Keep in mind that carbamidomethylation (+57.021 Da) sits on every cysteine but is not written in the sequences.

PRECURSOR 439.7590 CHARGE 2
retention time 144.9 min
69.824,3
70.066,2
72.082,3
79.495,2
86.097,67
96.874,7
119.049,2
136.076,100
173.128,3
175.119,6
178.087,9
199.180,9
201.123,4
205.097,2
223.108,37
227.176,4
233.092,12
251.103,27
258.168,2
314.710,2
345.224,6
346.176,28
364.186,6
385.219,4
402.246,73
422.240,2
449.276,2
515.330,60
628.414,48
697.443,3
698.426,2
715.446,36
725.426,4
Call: YSLLGGLR
Assignment confidence: 0.99
Elemental formula: C40H67N11O11; Monoisotopic mass: 877.5022 Da; Precursor mass error: +1.5 ppm; Intensity explained: 93%; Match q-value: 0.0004; Precursor neutral mass: 877.503 Da
Annotated peaks: 136.076 -> Imm-Y, 402.246 -> y4, 86.097 -> Imm-L/I, 515.330 -> y5, 628.414 -> y6, 223.108 -> a2, 715.446 -> y7, 346.176 -> b3-H2O, 251.103 -> b2, 233.092 -> b2-H2O, 199.180 -> int LL-CO, 175.119 -> y1, 345.224 -> y3, 364.186 -> b3, 227.176 -> int LL, 201.123 -> int SL, 385.219 -> y4-NH3, 173.128 -> int SL-CO, 314.710 -> y6++, 258.168 -> y5++, 698.426 -> y7-NH3

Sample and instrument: Sample details: organism: Synechococcus; treatment: cyanophage infection. Peptides were produced with trypsin as the protease. MS/MS on Q Exactive, fragmentation by HCD.